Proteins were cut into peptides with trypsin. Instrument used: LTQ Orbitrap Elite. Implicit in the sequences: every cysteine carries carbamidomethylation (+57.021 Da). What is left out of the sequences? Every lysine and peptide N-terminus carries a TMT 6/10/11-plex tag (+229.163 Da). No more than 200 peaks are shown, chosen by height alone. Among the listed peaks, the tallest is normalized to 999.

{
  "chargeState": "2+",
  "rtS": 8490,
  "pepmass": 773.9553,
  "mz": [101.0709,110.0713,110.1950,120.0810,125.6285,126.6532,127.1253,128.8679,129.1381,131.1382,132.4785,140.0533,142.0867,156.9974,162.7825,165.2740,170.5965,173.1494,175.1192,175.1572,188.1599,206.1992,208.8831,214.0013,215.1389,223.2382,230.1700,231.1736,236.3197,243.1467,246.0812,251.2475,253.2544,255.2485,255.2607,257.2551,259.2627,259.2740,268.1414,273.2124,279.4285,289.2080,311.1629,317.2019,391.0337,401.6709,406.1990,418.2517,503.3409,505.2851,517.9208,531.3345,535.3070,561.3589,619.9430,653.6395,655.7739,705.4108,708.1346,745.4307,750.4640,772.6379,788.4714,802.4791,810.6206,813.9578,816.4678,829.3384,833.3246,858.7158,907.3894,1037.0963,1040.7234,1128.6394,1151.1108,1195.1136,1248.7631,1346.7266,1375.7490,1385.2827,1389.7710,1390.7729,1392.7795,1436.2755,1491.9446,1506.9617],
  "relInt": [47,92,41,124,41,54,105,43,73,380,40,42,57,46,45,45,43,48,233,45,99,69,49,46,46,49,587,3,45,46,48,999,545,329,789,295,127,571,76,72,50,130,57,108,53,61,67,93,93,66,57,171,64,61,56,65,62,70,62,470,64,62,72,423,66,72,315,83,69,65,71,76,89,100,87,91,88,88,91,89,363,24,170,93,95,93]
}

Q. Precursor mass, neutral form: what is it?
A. In daltons, 1545.896, from (m/z − 1.00728) × 2.

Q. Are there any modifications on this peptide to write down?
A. No reportable modification.

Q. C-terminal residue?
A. Arginine [R].

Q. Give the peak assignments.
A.
101.0709,immonium Q
127.1253,tag reporter
129.1381,tag reporter
131.1382,tag reporter
175.1192,y1
230.1700,whole tag
231.1736,whole tag isotope
289.2080,a1
317.2019,b1
418.2517,b2
503.3409,a3
531.3345,b3
745.4307,b5
788.4714,a6
802.4791,y7
816.4678,b6

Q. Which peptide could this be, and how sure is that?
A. STLVDAITTLQR
P(correct): 98%

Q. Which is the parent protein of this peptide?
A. C1q domain-containing protein (AM593_06280, A0A3R5WDA0), residues 107 to 118; the same sequence is also encoded elsewhere (other genes: 1).

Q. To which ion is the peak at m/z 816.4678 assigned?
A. The ion b6 gives the peak at m/z 816.4678; it corresponds to the first 6 residues (STLVDA), charge 1+.

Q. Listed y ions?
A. y1 and y7.